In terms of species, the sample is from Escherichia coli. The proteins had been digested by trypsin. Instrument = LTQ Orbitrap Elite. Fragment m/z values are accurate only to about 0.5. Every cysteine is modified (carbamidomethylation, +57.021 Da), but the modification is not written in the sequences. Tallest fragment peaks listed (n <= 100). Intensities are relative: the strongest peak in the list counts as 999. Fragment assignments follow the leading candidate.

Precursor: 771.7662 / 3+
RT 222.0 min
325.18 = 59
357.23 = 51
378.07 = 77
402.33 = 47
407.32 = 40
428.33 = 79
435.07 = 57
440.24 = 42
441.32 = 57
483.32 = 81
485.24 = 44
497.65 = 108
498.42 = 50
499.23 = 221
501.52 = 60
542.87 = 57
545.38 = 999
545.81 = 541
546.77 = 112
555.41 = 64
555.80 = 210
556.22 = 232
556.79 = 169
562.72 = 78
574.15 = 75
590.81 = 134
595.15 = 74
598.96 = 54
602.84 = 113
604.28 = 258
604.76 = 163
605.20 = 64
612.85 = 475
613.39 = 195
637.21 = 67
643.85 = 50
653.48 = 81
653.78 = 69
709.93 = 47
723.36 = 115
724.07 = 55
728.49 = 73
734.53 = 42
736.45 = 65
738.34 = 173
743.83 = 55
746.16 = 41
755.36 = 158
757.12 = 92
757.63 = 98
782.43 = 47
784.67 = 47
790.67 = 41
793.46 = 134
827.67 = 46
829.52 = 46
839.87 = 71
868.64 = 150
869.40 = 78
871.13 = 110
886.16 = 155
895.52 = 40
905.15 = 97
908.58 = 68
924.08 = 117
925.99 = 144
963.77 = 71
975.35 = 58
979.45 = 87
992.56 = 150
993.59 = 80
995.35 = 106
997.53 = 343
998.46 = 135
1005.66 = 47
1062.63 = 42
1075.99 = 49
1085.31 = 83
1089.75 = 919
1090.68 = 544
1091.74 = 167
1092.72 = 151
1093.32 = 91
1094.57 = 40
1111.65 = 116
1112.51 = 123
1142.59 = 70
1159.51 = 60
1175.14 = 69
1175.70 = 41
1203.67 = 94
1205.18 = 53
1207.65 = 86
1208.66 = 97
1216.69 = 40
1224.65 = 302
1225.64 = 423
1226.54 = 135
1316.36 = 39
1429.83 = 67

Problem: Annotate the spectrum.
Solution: 407.32: y3 +FLK, 782.43: y6 +FDL, 895.52: y7 +L, 992.56: y8 +P, 1089.75: y9 +P, 545.38: y9++, 1203.67: y10 +N, 723.36: y12++ +EL, 440.24: b4, 755.36: b7 +EEG, 997.53: b9 +IE, 499.23: b9++, 556.22: b10++ +L, 1224.65: b11 +N, 612.85: b11++, 709.93: b13++ +PP, 839.87: b15++ +LF, 738.34: b7-NH3, 979.45: b9-H2O, 1207.65: b11-NH3, 757.63: b14-H2O++, 604.28: b11-NH3++ or b11-H2O++, 993.59: y8 isotope, 998.46: b9 isotope, 1090.68: y9 isotope

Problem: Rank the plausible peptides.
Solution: RLGIEEGIELNPPLFDLFLK
Conf.: 99%
Alternative assignments: none in contention